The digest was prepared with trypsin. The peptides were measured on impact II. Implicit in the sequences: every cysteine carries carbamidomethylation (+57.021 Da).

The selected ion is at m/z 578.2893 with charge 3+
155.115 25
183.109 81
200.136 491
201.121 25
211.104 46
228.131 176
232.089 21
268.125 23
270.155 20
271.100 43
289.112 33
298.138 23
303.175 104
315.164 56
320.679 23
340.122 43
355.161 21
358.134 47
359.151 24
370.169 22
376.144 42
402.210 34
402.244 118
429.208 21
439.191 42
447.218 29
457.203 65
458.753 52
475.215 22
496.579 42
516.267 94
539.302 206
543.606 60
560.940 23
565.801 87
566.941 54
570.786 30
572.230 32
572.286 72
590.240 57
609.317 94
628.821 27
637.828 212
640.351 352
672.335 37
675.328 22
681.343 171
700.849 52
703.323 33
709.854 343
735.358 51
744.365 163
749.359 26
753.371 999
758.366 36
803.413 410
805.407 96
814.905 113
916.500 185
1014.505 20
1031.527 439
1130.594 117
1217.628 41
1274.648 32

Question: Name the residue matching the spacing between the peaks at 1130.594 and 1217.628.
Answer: Gap of 87.034 observed, consistent with residue mass 87.032 for serine (S).

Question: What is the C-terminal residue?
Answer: It is arginine (R).

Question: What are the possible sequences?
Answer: NLSGSGSVDLYTHVQR
Reliability: 0.99

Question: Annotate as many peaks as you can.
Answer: y14 2+ 753.371; y8 1031.527; y6 803.413; y5 640.351; y13 2+ 709.854; y11 2+ 637.828; y4 539.302; y7 916.500; b2 228.131; y12 2+ 681.343; y14-H2O 2+ 744.365; y3 402.244; y9 1130.594; y2 303.175; y8 2+ 516.267; y10 2+ 609.317; y9 2+ 565.801; prec-H2O 3+ 572.286; b3 315.164; y13-H2O 2+ 700.849; y7 2+ 458.753; y10 1217.628; y12-H2O 2+ 672.335; y6 2+ 402.210; internal SGSG 289.112; y11 1274.648; y11-H2O 2+ 628.821; b3-NH3 298.138; y5 2+ 320.679; b4-NH3 355.161; y8-NH3 1014.505; y4 2+ 270.155

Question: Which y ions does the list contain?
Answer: y2, y3, y4, y5, y6, y7, y8, y9, y10, y11, y12, y13 and y14.

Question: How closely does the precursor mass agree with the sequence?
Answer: Since the calculated m/z is 578.2919, the error works out to -4.6 ppm.

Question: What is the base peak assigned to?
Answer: For m/z 753.371, the assignment is y14 2+: the last 14 residues (SGSGSVDLYTHVQR), charge 2+.

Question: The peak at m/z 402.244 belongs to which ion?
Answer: The peak at m/z 402.244 is assigned to y3, which represents the last 3 residues (VQR), charge 1+.